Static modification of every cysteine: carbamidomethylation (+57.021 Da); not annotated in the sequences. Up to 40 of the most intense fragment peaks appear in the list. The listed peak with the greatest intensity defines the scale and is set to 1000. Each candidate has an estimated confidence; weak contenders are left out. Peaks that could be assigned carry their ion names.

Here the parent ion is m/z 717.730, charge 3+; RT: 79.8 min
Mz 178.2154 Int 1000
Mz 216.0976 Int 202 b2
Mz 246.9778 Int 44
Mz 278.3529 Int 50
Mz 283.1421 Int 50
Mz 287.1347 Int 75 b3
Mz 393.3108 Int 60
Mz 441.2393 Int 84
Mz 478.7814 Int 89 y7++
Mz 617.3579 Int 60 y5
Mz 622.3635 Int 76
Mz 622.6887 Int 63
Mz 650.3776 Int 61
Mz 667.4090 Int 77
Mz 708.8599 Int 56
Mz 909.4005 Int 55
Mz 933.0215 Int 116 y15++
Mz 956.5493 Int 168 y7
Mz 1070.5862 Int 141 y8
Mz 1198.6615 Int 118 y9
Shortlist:
* SQAPTLELLQNPK(gg)EVLTR (0.90)
Modified residues: a diglycine remnant of ubiquitin on K13; Elemental formula: C93H159N27O31; Theoretical neutral mass: 2150.1695 Da; Cleavages seen: 6 of 17; From protein: E3 ubiquitin-protein ligase TRIM4 (TRIM4, Q9C037); Protein's organism: Homo sapiens; Observed mass: 2150.168 Da

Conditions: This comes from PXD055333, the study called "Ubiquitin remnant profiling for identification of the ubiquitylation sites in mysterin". Sample source (organism): Homo sapiens. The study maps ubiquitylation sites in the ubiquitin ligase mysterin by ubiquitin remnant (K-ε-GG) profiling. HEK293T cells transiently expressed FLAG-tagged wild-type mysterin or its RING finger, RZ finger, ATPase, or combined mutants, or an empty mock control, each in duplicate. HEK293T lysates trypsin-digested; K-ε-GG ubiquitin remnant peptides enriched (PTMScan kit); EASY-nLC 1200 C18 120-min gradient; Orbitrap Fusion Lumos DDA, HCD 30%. Recorded for this sample: strain: HEK293T; material: cells; genotype: mysterin RZ finger mutant (H4509A) overexpression; extract: K-ε-GG ubiquitin remnant peptide enrichment. Protein digestion was performed with trypsin. Peptides were fragmented with HCD and the spectra were recorded on Orbitrap Fusion Lumos.